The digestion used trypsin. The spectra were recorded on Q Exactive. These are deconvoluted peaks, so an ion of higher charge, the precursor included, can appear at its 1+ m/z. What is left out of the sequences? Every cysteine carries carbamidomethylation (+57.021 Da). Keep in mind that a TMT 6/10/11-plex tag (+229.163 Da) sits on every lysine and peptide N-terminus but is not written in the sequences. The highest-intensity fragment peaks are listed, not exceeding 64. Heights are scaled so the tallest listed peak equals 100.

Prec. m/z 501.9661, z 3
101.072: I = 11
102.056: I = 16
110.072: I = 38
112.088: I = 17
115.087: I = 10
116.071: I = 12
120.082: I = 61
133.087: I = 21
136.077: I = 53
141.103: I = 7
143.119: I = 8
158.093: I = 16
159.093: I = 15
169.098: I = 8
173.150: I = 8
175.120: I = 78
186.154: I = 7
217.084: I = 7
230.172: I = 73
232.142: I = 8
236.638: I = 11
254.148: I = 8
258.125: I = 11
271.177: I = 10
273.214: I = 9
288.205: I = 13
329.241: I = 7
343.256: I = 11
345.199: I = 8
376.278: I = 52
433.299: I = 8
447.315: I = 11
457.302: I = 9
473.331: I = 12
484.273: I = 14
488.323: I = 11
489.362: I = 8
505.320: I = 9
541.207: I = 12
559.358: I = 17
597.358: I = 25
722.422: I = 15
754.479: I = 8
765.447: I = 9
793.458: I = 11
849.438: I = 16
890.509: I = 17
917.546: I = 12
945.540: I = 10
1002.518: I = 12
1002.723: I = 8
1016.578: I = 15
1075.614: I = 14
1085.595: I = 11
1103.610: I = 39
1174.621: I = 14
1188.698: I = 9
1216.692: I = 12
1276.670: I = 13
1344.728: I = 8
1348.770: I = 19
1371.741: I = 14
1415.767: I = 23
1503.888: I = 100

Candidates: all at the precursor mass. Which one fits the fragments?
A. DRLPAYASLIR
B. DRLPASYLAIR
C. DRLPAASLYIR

The answer is A.

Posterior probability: 99%
Explained peaks: {"imm(R-NH3)": 112.09, "imm(Y)": 136.08, "y1-NH3": 158.09, "y1": 175.12, "whole tag": 230.17, "y2-NH3": 271.18, "y2": 288.21, "b1": 345.20, "b2-NH3": 484.27, "y4": 488.32, "y5": 559.36, "b3-NH3": 597.36, "y6": 722.42, "b5-NH3": 765.45, "y7": 793.46, "y8": 890.51, "a6": 917.55, "b6": 945.54, "b7": 1016.58, "a8": 1075.61, "b8-H2O": 1085.60, "b8": 1103.61, "a9": 1188.70, "b9": 1216.69, "precursor": 1503.89}